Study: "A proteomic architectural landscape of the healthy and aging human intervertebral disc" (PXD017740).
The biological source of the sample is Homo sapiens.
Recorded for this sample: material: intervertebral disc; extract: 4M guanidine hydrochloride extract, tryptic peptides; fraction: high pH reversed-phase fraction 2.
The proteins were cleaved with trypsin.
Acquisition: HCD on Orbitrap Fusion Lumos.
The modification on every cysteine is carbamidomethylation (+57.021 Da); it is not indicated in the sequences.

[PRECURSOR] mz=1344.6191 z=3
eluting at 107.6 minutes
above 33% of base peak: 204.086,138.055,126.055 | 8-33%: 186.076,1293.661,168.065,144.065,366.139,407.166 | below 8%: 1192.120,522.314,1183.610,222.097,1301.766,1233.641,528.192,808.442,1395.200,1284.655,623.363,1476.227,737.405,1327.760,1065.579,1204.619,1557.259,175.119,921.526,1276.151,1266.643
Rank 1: LGLSFNSISAVDNGSLANTPHLR, glycosylated (about 1648 Da of glycan, composition uncertain), taking the precursor as the M+1 isotope peak, 90%
Measured neutral mass: 4030.835 Da
Peak annotations: 175.119 y1; 522.314 y4; 623.363 y5; 737.405 y6; 808.442 y7; 921.526 y8; 1065.579 y10; 1204.619 b12; 138.055 HexNAc fragment oxonium; 144.065 HexNAc fragment oxonium; 168.065 HexNAc-2H2O oxonium; 186.076 HexNAc-H2O oxonium; 204.086 HexNAc oxonium; 366.139 HexHexNAc oxonium; 528.192 Hex2HexNAc oxonium; 1192.120 Y0++; 1293.661 Y1++; 1395.200 Y2++; 1476.227 Y3++; 1557.259 Y4++